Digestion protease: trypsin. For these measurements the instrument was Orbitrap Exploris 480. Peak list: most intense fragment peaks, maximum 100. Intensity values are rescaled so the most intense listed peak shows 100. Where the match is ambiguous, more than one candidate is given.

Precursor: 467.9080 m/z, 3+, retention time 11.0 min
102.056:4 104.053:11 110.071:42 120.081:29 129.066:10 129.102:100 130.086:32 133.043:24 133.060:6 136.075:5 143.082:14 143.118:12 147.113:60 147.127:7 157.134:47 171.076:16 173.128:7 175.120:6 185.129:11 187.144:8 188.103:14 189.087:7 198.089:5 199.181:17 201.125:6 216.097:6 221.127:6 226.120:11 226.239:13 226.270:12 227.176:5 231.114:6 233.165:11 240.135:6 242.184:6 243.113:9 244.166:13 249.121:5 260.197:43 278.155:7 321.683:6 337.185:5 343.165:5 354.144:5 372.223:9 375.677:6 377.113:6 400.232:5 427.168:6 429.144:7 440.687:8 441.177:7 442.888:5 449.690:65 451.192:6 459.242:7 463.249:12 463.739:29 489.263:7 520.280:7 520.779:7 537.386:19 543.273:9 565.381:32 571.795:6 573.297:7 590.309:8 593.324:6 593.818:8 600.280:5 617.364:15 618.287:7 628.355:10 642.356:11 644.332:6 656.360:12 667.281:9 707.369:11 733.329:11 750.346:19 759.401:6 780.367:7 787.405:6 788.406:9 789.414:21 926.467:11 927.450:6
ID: NTFIHGN(+0.98)KNDIK - good
Formula: C61H96N18O20 | Mass error: -1.9 ppm | Cleavages seen: 9 of 11 | Neutral mass: 1400.702 Da
Marked peaks: 129.102 y1-18, 147.113 y1, 260.197 y2, 110.071 immonium H, 130.086 y1-17, 120.081 immonium F, 463.739 y8^2, 789.414 y7, 617.364 y5, 188.103 a2, 926.467 y8, 593.818 y10^2, 520.779 y9^2 iso1, 489.263 y4, 520.280 y9^2, 644.332 y11^2, 242.184 y2-18, 216.097 b2, 198.089 b2-18